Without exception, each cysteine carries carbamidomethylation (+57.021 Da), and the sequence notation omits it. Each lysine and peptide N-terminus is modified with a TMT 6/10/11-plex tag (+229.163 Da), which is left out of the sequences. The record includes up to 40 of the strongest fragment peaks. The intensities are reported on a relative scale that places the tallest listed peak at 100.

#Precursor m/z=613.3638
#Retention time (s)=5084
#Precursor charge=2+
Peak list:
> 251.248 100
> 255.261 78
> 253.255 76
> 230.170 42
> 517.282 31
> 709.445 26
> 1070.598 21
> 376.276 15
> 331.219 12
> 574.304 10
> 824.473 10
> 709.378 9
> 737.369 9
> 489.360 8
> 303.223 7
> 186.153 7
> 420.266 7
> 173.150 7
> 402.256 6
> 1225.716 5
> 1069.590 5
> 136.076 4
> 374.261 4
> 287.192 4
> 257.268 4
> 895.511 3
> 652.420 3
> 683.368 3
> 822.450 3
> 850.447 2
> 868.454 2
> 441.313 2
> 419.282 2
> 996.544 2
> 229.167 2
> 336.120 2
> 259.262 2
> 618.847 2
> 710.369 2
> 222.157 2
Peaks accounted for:
m/z 136.076: Imm-Y
m/z 230.170: intact tag
m/z 303.223: a1
m/z 331.219: b1
m/z 336.120: int. DGY
m/z 374.261: a2
m/z 376.276: y1
m/z 402.256: b2
m/z 489.360: y2
m/z 517.282: b3
m/z 574.304: b4
m/z 652.420: y3
m/z 709.378: a5
m/z 709.445: y4
m/z 737.369: b5
m/z 824.473: y5
m/z 850.447: b6
m/z 895.511: y6
m/z 1225.716: p
Sequence: TADGYIK, 0.40; else TADGIYK, 0.35
These differ by one swap of neighbours.

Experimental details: Species of origin: Mytilus galloprovincialis. Sample details: material: oocytes; multiplexed conditions: seawater control, DMSO 1.5 M, ethylene glycol 1.5 M, each cryoprotectant with flash freezing or monitored slow freezing; fraction: 4. Cleaved with trypsin. The measurements were made on LTQ Orbitrap Elite.